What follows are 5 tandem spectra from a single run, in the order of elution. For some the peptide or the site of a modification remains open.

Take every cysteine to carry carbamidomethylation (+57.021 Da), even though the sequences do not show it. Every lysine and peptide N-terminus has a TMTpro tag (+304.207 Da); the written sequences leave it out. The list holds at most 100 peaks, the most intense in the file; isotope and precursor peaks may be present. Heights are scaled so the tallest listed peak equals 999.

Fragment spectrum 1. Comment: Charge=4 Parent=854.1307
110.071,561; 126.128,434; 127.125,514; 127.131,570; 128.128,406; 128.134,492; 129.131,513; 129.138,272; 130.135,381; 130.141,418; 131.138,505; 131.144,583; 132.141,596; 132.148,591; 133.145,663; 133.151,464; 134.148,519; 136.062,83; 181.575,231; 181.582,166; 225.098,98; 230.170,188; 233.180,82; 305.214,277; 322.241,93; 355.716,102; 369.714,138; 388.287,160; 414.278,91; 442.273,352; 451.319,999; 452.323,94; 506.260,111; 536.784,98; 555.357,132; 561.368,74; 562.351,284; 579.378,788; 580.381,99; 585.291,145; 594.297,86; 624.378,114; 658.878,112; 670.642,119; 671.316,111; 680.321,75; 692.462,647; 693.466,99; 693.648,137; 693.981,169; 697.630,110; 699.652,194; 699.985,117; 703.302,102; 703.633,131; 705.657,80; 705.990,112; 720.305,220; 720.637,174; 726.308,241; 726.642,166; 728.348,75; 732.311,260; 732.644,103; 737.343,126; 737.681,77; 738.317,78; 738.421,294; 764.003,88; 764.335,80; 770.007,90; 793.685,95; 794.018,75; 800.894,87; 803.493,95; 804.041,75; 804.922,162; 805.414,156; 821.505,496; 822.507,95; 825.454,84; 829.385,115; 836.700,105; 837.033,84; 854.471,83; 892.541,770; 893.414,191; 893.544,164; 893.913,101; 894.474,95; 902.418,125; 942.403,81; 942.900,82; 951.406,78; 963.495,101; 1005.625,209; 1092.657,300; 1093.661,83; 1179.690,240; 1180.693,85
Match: HLS(ph)NSSS(ph)HSGDTS(ph)QQHSSIAELQK (confidence 0.10); alternatively HLS(ph)NSSSHS(ph)GDTS(ph)QQHSSIAELQK (confidence 0.10); alternatively HLS(ph)NSS(ph)SHSGDTS(ph)QQHSSIAELQK (confidence 0.05); alternatively HLS(ph)NSSS(ph)HSGDT(ph)SQQHSSIAELQK (confidence 0.05); alternatively none of these (confidence 0.70)
The fragments leave the site open.
Peak annotations for the leading candidate: 451.319 (y1), 579.378 (y2), 692.462 (y3), 821.505 (y4), 892.541 (y5), 1005.625 (y6), 1092.657 (y7), 1179.690 (y8), 658.878 (y9 2+), 442.273 (b1), 555.357 (b2), 561.368 (y2-H2O), 562.351 (y2-NH3), 803.493 (y4-H2O), 624.378 (b3-H3PO4), 738.421 (b4-H3PO4), 369.714 (b4-H3PO4 2+), 825.454 (b5-H3PO4), 738.317 (b11-H3PO4 2+), 414.278 (a1), 225.098 (internal HS), 110.071 (H immonium), 305.214 (cleaved tag), 126.128 (reporter), 127.125 (reporter), 127.131 (reporter), 128.128 (reporter), 128.134 (reporter), 129.131 (reporter), 129.138 (reporter), 130.135 (reporter), 130.141 (reporter), 131.138 (reporter), 131.144 (reporter), 132.141 (reporter), 132.148 (reporter), 133.145 (reporter), 133.151 (reporter), 134.148 (reporter), 452.323 (y1 iso1), 580.381 (y2 iso1), 693.466 (y3 iso1), 822.507 (y4 iso1), 893.544 (y5 iso1), 1093.661 (y7 iso1), 1180.693 (y8 iso1)

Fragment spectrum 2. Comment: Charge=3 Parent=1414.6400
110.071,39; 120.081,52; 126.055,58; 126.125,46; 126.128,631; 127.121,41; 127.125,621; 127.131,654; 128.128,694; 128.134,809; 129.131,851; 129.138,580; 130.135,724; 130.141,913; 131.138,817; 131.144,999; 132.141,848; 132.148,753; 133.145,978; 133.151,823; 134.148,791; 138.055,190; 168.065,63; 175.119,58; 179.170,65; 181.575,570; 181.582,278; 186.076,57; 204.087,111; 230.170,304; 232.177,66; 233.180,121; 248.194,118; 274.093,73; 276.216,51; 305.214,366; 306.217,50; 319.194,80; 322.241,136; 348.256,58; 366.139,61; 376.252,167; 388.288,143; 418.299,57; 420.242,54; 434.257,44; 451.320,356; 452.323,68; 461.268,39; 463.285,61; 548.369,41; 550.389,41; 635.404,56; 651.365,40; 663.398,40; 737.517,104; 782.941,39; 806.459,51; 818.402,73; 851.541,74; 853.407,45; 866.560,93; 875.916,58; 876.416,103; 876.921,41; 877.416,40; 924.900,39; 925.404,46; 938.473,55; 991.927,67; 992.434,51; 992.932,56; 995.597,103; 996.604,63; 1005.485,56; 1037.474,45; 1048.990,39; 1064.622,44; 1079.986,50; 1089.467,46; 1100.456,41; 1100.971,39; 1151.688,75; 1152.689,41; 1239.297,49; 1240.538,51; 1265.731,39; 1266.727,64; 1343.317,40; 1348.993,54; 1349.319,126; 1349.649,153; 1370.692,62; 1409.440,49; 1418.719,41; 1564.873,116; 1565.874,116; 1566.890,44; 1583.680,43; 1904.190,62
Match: ASSTGTES(ph)S(ph)DDFEERDPDLGDGIENGVGSPFRK as its M+2 isotope (confidence 0.50); alternatively ASSTGT(ph)ESS(ph)DDFEERDPDLGDGIENGVGSPFRK as its M+2 isotope (confidence 0.10); alternatively ASSTGT(ph)ES(ph)SDDFEERDPDLGDGIENGVGSPFRK as its M+2 isotope (confidence 0.10); alternatively none of these (confidence 0.30)
The fragments leave the site open.
Peak annotations for the leading candidate: 451.320 (y1), 851.541 (y4), 995.597 (y6), 1151.688 (y8), 1265.731 (y9), 1564.873 (y12), 782.941 (y12 2+), 376.252 (b1), 463.285 (b2), 651.365 (b4), 938.473 (b7), 348.256 (a1), 120.081 (F immonium), 305.214 (cleaved tag), 126.125 (reporter), 126.128 (reporter), 127.121 (reporter), 127.125 (reporter), 127.131 (reporter), 128.128 (reporter), 128.134 (reporter), 129.131 (reporter), 129.138 (reporter), 130.135 (reporter), 130.141 (reporter), 131.138 (reporter), 131.144 (reporter), 132.141 (reporter), 132.148 (reporter), 133.145 (reporter), 133.151 (reporter), 134.148 (reporter), 306.217 (cleaved tag iso1), 452.323 (y1 iso1), 996.604 (y6 iso1), 1152.689 (y8 iso1), 1266.727 (y9 iso1), 1565.874 (y12 iso1), 1566.890 (y12 iso2)

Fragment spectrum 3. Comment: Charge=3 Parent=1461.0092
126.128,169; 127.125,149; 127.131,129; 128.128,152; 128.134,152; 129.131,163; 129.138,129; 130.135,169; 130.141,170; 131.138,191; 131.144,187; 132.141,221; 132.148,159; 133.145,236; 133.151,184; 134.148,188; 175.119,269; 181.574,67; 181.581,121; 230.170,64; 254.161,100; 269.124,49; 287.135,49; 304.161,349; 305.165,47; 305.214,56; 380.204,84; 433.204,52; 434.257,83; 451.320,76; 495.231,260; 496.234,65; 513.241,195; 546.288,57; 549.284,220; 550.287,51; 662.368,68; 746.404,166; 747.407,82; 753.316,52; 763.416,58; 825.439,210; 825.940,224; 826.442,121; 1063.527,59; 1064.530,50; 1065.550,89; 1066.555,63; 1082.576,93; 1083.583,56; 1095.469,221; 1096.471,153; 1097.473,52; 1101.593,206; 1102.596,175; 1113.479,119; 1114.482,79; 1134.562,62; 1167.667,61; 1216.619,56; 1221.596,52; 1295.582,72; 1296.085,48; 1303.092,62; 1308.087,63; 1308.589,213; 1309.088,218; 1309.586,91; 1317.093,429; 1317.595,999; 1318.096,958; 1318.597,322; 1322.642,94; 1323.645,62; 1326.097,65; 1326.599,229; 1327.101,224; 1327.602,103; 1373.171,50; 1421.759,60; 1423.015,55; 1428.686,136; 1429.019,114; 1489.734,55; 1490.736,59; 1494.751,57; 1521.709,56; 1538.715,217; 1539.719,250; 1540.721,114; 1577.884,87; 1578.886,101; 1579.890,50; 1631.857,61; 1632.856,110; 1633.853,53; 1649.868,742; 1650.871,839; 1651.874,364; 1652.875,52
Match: EDITYRLPELDPRGS(ph)DEENLDSETSASTESLLEER as its M+1 isotope (confidence 0.60); alternatively EDITYRLPELDPRGSDEENLDS(ph)ETSASTESLLEER as its M+1 isotope (confidence 0.35)
The fragments leave the site open.
Peak annotations for the leading candidate: 175.119 (y1), 304.161 (y2), 433.204 (y3), 546.288 (y4), 746.404 (y6), 1063.527 (y9), 1134.562 (y10), 1221.596 (y11), 1322.642 (y12), 1538.715 (y14), 434.257 (b1), 549.284 (b2), 662.368 (b3), 763.416 (b4), 1082.576 (b6), 1421.759 (b9), 1649.868 (b11), 825.439 (b11 2+), 287.135 (y2-NH3), 1317.093 (y24-H3PO4 2+), 1065.550 (b6-NH3), 1631.857 (b11-H2O), 1632.856 (b11-NH3), 305.214 (cleaved tag), 126.128 (reporter), 127.125 (reporter), 127.131 (reporter), 128.128 (reporter), 128.134 (reporter), 129.131 (reporter), 129.138 (reporter), 130.135 (reporter), 130.141 (reporter), 131.138 (reporter), 131.144 (reporter), 132.141 (reporter), 132.148 (reporter), 133.145 (reporter), 133.151 (reporter), 134.148 (reporter), 305.165 (y2 iso1), 550.287 (b2 iso1), 747.407 (y6 iso1), 825.940 (b11 2+ iso1), 826.442 (b11 2+ iso2), 1064.530 (y9 iso1), 1066.555 (b6-NH3 iso1), 1083.583 (b6 iso1), 1317.595 (y24-H3PO4 2+ iso1), 1318.096 (y24-H3PO4 2+ iso2), 1318.597 (y24-H3PO4 2+ iso3), 1323.645 (y12 iso1), 1539.719 (y14 iso1), 1540.721 (y14 iso2), 1633.853 (b11-NH3 iso1), 1650.871 (b11 iso1), 1651.874 (b11 iso2), 1652.875 (b11 iso3)

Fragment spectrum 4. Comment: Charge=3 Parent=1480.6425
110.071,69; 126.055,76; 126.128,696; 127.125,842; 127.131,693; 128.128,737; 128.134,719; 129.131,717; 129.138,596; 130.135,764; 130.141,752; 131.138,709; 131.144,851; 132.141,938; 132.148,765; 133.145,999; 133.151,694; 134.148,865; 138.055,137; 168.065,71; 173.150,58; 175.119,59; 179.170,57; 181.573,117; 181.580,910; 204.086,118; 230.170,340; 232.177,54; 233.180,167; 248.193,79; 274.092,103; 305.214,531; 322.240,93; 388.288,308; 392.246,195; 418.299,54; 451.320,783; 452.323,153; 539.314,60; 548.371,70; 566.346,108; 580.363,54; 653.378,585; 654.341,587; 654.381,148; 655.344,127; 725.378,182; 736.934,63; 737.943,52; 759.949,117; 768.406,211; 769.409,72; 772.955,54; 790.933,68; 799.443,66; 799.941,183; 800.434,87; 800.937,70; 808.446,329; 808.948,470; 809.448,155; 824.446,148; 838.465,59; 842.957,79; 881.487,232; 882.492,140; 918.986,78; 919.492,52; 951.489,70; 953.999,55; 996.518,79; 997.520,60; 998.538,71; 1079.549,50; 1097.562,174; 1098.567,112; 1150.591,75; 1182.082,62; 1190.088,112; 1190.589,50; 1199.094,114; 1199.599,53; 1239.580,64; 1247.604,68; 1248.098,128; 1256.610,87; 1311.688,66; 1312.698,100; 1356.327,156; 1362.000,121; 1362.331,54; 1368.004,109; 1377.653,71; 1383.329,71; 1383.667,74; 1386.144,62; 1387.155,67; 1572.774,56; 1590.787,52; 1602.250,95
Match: SFDAVGPRPRLDS(ph)M(ox)S(ph)S(ph)VEEDDYDTLTDIDSDK (confidence 0.25); alternatively SFDAVGPRPRLDS(ph)M(ox)S(ph)SVEEDDY(ph)DTLTDIDSDK (confidence 0.15); alternatively SFDAVGPRPRLDS(ph)M(ox)SS(ph)VEEDDY(ph)DTLTDIDSDK (confidence 0.10); alternatively SFDAVGPRPRLDSM(ox)S(ph)S(ph)VEEDDY(ph)DTLTDIDSDK (confidence 0.10); alternatively none of these (confidence 0.40)
The fragments leave the site open.
Peak annotations for the leading candidate: 451.320 (y1), 566.346 (y2), 653.378 (y3), 768.406 (y4), 881.487 (y5), 996.518 (y6), 1097.562 (y7), 1311.688 (y9), 392.246 (b1), 539.314 (b2), 654.341 (b3), 725.378 (b4), 824.446 (b5), 808.446 (b12 2+), 1079.549 (y7-H2O), 799.443 (b12-H2O 2+), 799.941 (b12-NH3 2+), 842.957 (b13-H3PO4 2+), 305.214 (cleaved tag), 126.128 (reporter), 127.125 (reporter), 127.131 (reporter), 128.128 (reporter), 128.134 (reporter), 129.131 (reporter), 129.138 (reporter), 130.135 (reporter), 130.141 (reporter), 131.138 (reporter), 131.144 (reporter), 132.141 (reporter), 132.148 (reporter), 133.145 (reporter), 133.151 (reporter), 134.148 (reporter), 452.323 (y1 iso1), 654.381 (y3 iso1), 655.344 (b3 iso1), 769.409 (y4 iso1), 808.948 (b12 2+ iso1), 809.448 (b12 2+ iso2), 882.492 (y5 iso1), 997.520 (y6 iso1), 1098.567 (y7 iso1), 1312.698 (y9 iso1)

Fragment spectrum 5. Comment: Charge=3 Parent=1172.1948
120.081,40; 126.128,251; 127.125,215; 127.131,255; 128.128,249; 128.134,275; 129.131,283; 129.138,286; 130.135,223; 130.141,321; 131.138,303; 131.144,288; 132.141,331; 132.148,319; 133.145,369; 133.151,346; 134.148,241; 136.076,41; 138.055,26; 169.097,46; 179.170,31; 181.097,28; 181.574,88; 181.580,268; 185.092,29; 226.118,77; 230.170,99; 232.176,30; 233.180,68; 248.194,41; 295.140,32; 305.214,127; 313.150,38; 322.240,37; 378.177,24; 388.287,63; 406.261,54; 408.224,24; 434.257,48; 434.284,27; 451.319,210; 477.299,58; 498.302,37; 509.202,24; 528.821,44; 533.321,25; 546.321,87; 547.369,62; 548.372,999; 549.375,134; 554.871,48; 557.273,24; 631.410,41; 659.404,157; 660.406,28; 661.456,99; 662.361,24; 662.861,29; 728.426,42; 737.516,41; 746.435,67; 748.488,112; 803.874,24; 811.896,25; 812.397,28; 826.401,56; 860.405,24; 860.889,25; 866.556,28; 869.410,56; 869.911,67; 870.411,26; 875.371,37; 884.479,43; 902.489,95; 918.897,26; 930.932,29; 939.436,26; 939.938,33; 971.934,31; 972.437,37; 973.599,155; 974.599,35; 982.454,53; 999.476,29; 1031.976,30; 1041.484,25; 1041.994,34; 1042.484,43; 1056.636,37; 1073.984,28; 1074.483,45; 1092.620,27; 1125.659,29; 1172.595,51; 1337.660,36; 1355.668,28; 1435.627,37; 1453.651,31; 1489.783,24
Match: TASISS(ph)S(ph)PSEGTPAVGSYGCT(ph)PQSLPK (confidence 0.55); alternatively TAS(ph)ISSS(ph)PSEGTPAVGS(ph)YGCTPQSLPK (confidence 0.15); alternatively none of these (confidence 0.30)
The fragments leave the site open.
Peak annotations for the leading candidate: 451.319 (y1), 548.372 (y2), 661.456 (y3), 748.488 (y4), 973.599 (y6), 406.261 (b1), 477.299 (b2), 1056.636 (y7-H3PO4), 528.821 (y7-H3PO4 2+), 546.321 (b3-H2O), 659.404 (b4-H2O), 746.435 (b5-H2O), 169.097 (internal PA), 185.092 (internal PS), 226.118 (internal PQ), 295.140 (internal PQS-H2O), 313.150 (internal PQS), 136.076 (Y immonium), 305.214 (cleaved tag), 126.128 (reporter), 127.125 (reporter), 127.131 (reporter), 128.128 (reporter), 128.134 (reporter), 129.131 (reporter), 129.138 (reporter), 130.135 (reporter), 130.141 (reporter), 131.138 (reporter), 131.144 (reporter), 132.141 (reporter), 132.148 (reporter), 133.145 (reporter), 133.151 (reporter), 134.148 (reporter), 549.375 (y2 iso1), 660.406 (b4-H2O iso1), 974.599 (y6 iso1)

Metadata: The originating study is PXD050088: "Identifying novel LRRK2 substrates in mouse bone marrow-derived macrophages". The analysed material came from Mus musculus. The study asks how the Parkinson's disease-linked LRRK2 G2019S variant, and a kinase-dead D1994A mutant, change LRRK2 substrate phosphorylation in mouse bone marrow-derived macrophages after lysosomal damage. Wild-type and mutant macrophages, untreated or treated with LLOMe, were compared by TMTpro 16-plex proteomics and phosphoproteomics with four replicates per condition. Recorded for this sample: material: bone marrow-derived macrophages. Protease for the digest: trypsin. The spectra come from Orbitrap Eclipse, and fragmentation was by HCD.